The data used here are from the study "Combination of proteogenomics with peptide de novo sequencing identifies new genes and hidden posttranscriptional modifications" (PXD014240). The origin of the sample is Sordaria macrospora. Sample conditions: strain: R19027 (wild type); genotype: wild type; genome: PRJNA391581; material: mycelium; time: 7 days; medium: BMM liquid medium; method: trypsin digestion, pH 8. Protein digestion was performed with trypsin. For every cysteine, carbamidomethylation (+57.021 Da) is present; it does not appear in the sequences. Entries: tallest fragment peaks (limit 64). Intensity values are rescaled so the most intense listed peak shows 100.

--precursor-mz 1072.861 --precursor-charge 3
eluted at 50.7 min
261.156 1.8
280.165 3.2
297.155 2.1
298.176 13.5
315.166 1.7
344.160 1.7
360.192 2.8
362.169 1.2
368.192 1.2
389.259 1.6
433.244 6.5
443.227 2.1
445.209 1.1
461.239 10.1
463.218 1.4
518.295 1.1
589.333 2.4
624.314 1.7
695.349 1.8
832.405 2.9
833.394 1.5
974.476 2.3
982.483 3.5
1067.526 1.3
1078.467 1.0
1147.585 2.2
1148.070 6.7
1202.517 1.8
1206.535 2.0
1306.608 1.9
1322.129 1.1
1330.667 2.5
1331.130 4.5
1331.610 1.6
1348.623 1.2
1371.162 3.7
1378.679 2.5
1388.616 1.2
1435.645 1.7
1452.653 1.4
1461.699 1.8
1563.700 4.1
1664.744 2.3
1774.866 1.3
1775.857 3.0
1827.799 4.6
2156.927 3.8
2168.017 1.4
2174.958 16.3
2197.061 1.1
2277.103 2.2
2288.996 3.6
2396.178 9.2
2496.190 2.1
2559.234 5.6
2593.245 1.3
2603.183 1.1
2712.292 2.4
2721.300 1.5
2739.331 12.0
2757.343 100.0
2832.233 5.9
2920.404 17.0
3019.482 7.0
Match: TPVYPTYTPPVRPAVTESYDTYEAEKNK, probability 90%
PTMs: none | Elemental formula: C146H218N34O48 | Calculated monoisotopic mass: 3215.5663 Da | Intensity explained: 22% | Protein's organism: Sordaria macrospora | Neutral mass: 3215.561 Da
Ion assignments: 261.156 y(2), 518.295 y(4), 589.333 y(5), 982.483 y(8), 2197.061 y(19), 1147.585 y(20)²⁺, 1378.679 y(24)²⁺, 298.176 b(3), 461.239 b(4), 1827.799 y(16)-NH3, 2277.103 y(20)-NH3, 2739.331 y(24)-NH3, 280.165 b(3)-H2O, 443.227 b(4)-H2O, 433.244 a(4)